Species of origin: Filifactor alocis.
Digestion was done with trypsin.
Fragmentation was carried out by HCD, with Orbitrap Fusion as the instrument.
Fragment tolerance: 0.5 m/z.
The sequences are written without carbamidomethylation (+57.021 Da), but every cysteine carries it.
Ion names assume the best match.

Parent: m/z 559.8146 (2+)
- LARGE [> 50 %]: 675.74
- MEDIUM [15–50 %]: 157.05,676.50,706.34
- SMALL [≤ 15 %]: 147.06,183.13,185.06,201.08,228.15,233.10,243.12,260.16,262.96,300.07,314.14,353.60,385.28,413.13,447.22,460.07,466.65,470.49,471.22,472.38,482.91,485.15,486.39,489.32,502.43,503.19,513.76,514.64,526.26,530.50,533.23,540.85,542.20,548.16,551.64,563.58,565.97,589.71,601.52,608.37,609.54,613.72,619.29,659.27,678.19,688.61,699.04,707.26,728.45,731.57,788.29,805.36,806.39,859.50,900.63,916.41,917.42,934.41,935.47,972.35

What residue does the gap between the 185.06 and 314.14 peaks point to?
The gap amounts to 129.08; the matching residue is glutamate (E) at residue mass 129.04.

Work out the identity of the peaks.
706.34,y6
353.60,y6++
805.36,y7
934.41,y8
185.06,b2
314.14,b3
413.13,b4
972.35,b9
243.12,y2-NH3
916.41,y8-H2O
917.42,y8-NH3
728.45,b7-NH3
157.05,a2
707.26,y6 M+1
806.39,y7 M+1
935.47,y8 M+1

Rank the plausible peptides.
AIEVFGQNLK [99%]

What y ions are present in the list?
y6, y7 and y8.

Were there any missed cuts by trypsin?
None.